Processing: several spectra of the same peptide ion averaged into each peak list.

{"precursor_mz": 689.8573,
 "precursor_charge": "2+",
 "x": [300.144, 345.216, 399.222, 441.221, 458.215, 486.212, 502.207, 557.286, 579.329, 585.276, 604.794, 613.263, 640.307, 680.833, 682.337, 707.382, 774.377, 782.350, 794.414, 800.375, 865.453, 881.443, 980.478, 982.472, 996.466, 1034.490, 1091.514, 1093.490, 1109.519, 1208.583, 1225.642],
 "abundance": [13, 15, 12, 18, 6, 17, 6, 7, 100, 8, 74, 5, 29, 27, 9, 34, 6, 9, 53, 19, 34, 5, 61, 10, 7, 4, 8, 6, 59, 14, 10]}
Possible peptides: {"VAVEDASQPHGIR": "99%"}
Elemental formula: C58H95N19O20; Monoisotopic mass: 1377.7001 Da; Matched intensity: 83%; Bond coverage: 10 of 12; Order taken from the database: P9-H10, I12-R13
Labelled peaks: 345.216 y3 +GIR, 579.329 y5 +PH, 707.382 y6 +Q, 794.414 y7 +S, 865.453 y8 +A, 980.478 y9 +D, 1109.519 y10 +E, 1208.583 y11 +V, 604.794 y11^2+, 640.307 y12^2+ +A, 399.222 b4, 585.276 b6 +DA, 800.375 b8 +SQ, 1034.490 b10 +PH, 1091.514 b11 +G, 782.350 b8-H2O, 557.286 a6, 680.833 precursor-H2O^2+

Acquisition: Sample organism: Zea mays. For these spectra the fragmentation method was CID.